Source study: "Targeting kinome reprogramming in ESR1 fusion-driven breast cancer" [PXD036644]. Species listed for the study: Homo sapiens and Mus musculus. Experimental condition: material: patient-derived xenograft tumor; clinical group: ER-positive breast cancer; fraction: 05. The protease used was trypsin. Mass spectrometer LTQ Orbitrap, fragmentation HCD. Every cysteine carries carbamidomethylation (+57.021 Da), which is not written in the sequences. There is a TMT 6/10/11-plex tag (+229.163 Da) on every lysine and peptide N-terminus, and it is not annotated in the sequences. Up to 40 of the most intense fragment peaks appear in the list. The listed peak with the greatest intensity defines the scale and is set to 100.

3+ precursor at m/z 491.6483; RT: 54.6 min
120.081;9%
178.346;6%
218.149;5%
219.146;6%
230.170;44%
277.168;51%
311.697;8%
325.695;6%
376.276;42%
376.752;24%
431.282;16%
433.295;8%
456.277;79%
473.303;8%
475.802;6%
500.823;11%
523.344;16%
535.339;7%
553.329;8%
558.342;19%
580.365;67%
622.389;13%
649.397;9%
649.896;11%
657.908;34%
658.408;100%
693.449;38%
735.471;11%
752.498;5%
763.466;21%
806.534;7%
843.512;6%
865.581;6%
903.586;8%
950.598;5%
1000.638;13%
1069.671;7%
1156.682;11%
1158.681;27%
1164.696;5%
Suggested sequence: SRPPLLGFK [0.99]
Theoretical neutral mass: 1471.9281 Da | Matched intensity: 57% | Backbone bonds with an ion: 7 of 8 | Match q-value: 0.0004 | Neutral mass: 1471.923 Da | Termini: one end was not made by the enzyme | Residues the ladder does not order: S1-R2
Fragment annotation:
ion	m/z
imm F	120.081
intact tag	230.170
b3-NH3++	277.168
b4-NH3++	325.695
y1	376.276
b2-NH3	456.277
b2	473.303
b7++	475.802
y7++	500.823
y2	523.344
b3-NH3	553.329
y3	580.365
b4-H2O	649.397
y4	693.449
b5-NH3	763.466
y5	806.534
y6	903.586
b7	950.598
y7	1000.638